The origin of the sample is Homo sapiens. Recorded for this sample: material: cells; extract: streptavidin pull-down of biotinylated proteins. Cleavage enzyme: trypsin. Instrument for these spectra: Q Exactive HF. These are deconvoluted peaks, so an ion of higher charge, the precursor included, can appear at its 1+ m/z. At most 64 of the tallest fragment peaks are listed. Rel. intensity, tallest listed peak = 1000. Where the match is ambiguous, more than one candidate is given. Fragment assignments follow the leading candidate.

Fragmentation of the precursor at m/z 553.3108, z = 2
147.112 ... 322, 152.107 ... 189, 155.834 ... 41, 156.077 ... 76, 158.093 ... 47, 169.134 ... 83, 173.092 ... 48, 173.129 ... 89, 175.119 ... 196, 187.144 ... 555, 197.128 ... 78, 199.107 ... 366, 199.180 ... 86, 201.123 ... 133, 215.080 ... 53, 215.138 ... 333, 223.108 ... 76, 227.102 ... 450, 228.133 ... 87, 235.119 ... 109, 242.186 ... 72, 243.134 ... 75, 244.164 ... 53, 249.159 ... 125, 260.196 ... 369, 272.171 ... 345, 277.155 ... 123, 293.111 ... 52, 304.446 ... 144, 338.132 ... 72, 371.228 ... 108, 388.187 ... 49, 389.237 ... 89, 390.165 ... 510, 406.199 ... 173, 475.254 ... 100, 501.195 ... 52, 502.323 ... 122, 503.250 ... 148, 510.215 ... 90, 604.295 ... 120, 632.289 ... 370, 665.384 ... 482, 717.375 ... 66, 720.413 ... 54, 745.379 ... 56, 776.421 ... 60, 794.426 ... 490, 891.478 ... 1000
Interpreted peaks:
  147.112 y1
  260.196 y2
  389.237 y3
  502.323 y4
  665.384 y5
  794.426 y6
  891.478 y7
  215.138 b2
  604.295 b5
  717.375 b6
  242.186 y2-H2O
  371.228 y3-H2O
  776.421 y6-H2O
  197.128 b2-H2O
  187.144 a2
  199.107 internal TP
  227.102 internal PE
  243.134 internal LE
  249.159 internal YL-CO
  277.155 internal YL
  293.111 internal EY
  390.165 internal PEY
  503.250 internal PEYL
  632.289 internal PEYLE
  745.379 internal PEYLEL
First choice: LTPEYLELK
Confidence: high, 99%
Modifications: none; Calculated monoisotopic mass: 1104.6067 Da; Precursor mass error: +0.3 ppm; Cleavages seen: 7 of 8; From protein: Erlin-1 (ERLIN1, O75477); Protein positions: 278-286; Neutral mass: 1104.607 Da; Residues whose order the peaks leave open: L1-T2